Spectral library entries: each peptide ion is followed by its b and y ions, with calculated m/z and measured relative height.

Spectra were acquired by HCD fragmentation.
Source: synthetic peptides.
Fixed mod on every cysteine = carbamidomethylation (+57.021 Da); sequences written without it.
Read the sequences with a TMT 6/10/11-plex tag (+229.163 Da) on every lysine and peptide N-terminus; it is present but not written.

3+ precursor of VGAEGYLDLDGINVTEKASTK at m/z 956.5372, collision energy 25
[329.239]=1000 (b1)
[376.276]=1000 (y1)
[386.260]=300 (b2)
[457.297]=500 (b3)
[477.323]=500 (y2)
[496.829]=1500 (y5(2+))
[561.350]=200 (y6(2+))
[564.355]=700 (y3)
[586.340]=1000 (b4)
[611.874]=1200 (y7(2+))
[635.393]=900 (y4)
[661.408]=500 (y8(2+))
[718.430]=1200 (y9(2+))
[803.482]=9999 (y11(2+))
[806.425]=600 (b6)
[860.996]=500 (y12(2+))
[917.538]=5400 (y13(2+))
[919.509]=1100 (b7)
[975.051]=900 (y14(2+))
[1031.593]=700 (y15(2+))
[1034.536]=2600 (b8)
[1113.125]=400 (y16(2+))
[1117.109]=1400 (b17(2+))
[1121.693]=300 (y6)
[1141.636]=1899 (y17(2+))
[1147.620]=300 (b9)
[1152.628]=1400 (b18(2+))
[1196.144]=800 (b19(2+))
[1206.157]=700 (y18(2+))
[1222.741]=700 (y7)
[1241.676]=400 (y19(2+))
[1246.668]=600 (b20(2+))
[1262.647]=4099 (b10)
[1270.186]=1999 (y20(2+))
[1432.752]=400 (b12)
[1435.852]=500 (y9)

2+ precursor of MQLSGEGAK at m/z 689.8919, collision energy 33
[361.211]=1100 (b1)
[376.276]=900 (y1)
[447.313]=100 (y2)
[489.269]=1500 (b2)
[504.334]=1200 (y3)
[602.353]=900 (b3)
[633.377]=100 (y4)
[689.385]=8500 (b4)
[690.398]=9999 (y5)
[777.430]=1300 (y6)
[875.449]=700 (b6)
[890.514]=900 (y7)
[932.471]=200 (b7)
[1003.508]=400 (b8)
[1018.573]=1100 (y8)

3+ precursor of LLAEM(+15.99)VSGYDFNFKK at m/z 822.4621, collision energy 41
[343.254]=9999 (b1)
[367.270]=400 (y2(2+))
[376.276]=3999 (y1)
[440.805]=700 (y3(2+))
[456.338]=6401 (b2)
[497.826]=700 (y4(2+))
[527.375]=4899 (b3)
[571.360]=3701 (y5(2+))
[628.874]=500 (y6(2+))
[656.418]=5898 (b4)
[710.405]=300 (y7(2+))
[733.534]=1300 (y2)
[738.916]=800 (y8(2+))
[782.432]=800 (y9(2+))
[803.453]=800 (b5)
[831.966]=400 (y10(2+))
[880.602]=800 (y3)
[902.522]=200 (b6)
[994.645]=700 (y4)
[1141.713]=600 (y5)
[1256.740]=400 (y6)
[1419.804]=200 (y7)
[1476.825]=300 (y8)
[1563.857]=400 (y9)
[1662.926]=100 (y10)

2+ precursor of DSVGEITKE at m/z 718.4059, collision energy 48
[345.197]=9999 (b1)
[432.229]=8798 (b2)
[505.318]=2400 (y2)
[531.298]=2900 (b3)
[588.319]=5200 (b4)
[606.366]=2500 (y3)
[717.362]=7900 (b5)
[719.450]=1100 (y4)
[830.446]=1300 (b6)
[905.514]=700 (y6)
[931.493]=400 (b7)
[1091.615]=400 (y8)

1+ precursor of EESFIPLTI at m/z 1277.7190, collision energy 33
[233.150]=300 (y2)
[359.213]=600 (b1)
[443.286]=500 (y4)
[488.255]=1100 (b2)
[556.370]=100 (y5)
[575.287]=2500 (b3)
[722.356]=9999 (b4)
[835.440]=7900 (b5)
[932.493]=400 (b6)
[1045.577]=500 (b7)
[1146.624]=200 (b8)

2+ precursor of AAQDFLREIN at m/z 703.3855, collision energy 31
[133.061]=1000 (y1)
[246.145]=500 (y2)
[301.207]=1999 (b1)
[372.244]=1100 (b2)
[500.303]=1000 (b3)
[516.295]=3200 (b7(2+))
[531.289]=500 (y4)
[580.817]=5800 (b8(2+))
[615.330]=9999 (b4)
[637.359]=7997 (b9(2+))
[762.398]=2500 (b5)
[791.441]=5097 (y6)
[875.482]=1100 (b6)
[906.468]=400 (y7)
[1034.526]=800 (y8)
[1105.564]=1000 (y9)